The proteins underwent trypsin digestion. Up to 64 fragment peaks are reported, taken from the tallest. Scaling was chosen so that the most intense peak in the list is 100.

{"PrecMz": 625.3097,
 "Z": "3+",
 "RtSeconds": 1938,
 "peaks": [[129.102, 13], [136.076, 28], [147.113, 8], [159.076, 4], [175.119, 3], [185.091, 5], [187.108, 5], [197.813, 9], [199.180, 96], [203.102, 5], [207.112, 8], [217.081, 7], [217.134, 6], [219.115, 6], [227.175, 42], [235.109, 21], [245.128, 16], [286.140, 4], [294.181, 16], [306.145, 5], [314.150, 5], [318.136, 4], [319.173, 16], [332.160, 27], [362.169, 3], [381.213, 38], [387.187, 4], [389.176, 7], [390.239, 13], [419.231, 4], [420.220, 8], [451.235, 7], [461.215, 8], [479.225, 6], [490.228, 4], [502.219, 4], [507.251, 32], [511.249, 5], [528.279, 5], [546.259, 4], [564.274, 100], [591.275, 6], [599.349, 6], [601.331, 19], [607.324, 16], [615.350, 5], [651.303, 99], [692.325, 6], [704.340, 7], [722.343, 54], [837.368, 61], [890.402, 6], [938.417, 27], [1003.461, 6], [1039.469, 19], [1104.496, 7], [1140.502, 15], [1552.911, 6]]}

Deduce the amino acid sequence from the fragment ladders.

With m/z 625.3097 and charge 3+, the precursor has a neutral mass of 1872.907 Da.

y series (read from the C-terminus; start 19.018, water plus a proton):
y1 175.119: +156.101 = R
y3 319.173: +144.054 = a gap that may be G + S (this step gives no order)
y4 420.220: +101.047 = T
y5 507.251: +87.031 = S
y6 564.274: +57.023 = G
y7 651.303: +87.029 = S
y8 722.343: +71.040 = A
y9 837.368: +115.025 = D
y10 938.417: +101.049 = T
y11 1039.469: +101.052 = T
y12 1140.502: +101.033 = T
Remaining mass between the last y ion and MH+: 733.41 = a gap that this step does not resolve

b series (read from the N-terminus; start 1.007, a proton):
b2 227.175: +226.168 = a gap consistent with L/I + L/I
b3 390.239: +163.064 = Y

Between the cleavages of b 390.239 and y 1140.502, by the precursor mass: 344.18 = a gap that this step does not resolve

Together the steps give [226.168]Y[344.18]TTTDASGST[144.054]R, with each open stretch written as its mass.

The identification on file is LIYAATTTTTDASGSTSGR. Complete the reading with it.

- LI: calculated 226.168, observed 226.168
- AATT: calculated 344.170, observed 344.18
- SG: calculated 144.053, observed 144.054
The peptide's calculated mass is 1872.907 Da.

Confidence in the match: very high
Fragment ions:
136.08: imm(Y)
159.08: internal AS
175.12: y_1
185.09: internal TT-H2O
199.18: a_2
203.10: internal TT
207.11: internal YA-CO
217.08: internal TD
227.18: b_2
235.11: internal YA
306.15: internal YAA
319.17: y_3
390.24: b_3
419.23: internal IYAA
420.22: y_4
490.23: y_5-NH3
507.25: y_5
546.26: y_6-H2O
564.27: y_6
615.35: b_6-H2O
651.30: y_7
722.34: y_8
837.37: y_9
938.42: y_10
1039.47: y_11
1140.50: y_12